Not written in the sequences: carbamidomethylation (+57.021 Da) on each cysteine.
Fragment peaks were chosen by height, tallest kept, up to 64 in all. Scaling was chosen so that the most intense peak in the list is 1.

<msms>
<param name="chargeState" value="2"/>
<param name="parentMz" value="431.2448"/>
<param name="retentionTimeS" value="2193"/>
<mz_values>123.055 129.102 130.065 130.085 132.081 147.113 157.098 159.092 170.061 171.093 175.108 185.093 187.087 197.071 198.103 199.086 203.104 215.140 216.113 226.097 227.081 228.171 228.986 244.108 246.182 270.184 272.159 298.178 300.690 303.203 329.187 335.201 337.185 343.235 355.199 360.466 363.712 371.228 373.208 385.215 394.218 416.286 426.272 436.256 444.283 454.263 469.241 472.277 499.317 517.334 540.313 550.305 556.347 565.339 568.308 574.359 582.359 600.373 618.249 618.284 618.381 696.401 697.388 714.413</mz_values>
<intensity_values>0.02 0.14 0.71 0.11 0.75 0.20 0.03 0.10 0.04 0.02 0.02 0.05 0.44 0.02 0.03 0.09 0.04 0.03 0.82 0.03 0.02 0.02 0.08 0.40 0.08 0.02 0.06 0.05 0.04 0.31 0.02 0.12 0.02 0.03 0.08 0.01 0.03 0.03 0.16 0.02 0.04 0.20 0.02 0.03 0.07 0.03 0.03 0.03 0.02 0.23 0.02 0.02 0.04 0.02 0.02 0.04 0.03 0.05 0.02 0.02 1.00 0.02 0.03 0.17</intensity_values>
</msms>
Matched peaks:
y1 +K	147.113
y2 +V	246.182
y3 +G	303.203
y4 +L	416.286
y5 +T	517.334
y6 +T	618.381
b2 +GW	244.108
y1-H2O	129.102
y1-NH3	130.085
y2-H2O	228.171
y6-H2O	600.373
y6-H2O²⁺	300.690
y7-NH3²⁺	394.218
b2-H2O	226.097
a2	216.113
int. GV	157.098
int. TT-CO	175.108
int. TT-H2O	185.093
int. TT	203.104
int. TL	215.140
int. LGV	270.184
int. TLG	272.159
int. TLGV	371.228
int. TTLG	373.208
imm W	159.092
Putative IDs:
* GWTTLGVK, 0.99
Calculated mass: 860.4756 Da
Backbone bonds with an ion: 6 of 7
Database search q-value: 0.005
Residues whose order the peaks leave open: G1-W2

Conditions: Conditions of this sample: organism: Metallosphaera javensis and Candidatus Micrarchaeota ARM-1; material: whole cells; treatment: co-culture with symbiont ARM-1. Proteolysis: trypsin. Precursors were fragmented using HCD; instrument: Orbitrap Exploris 480.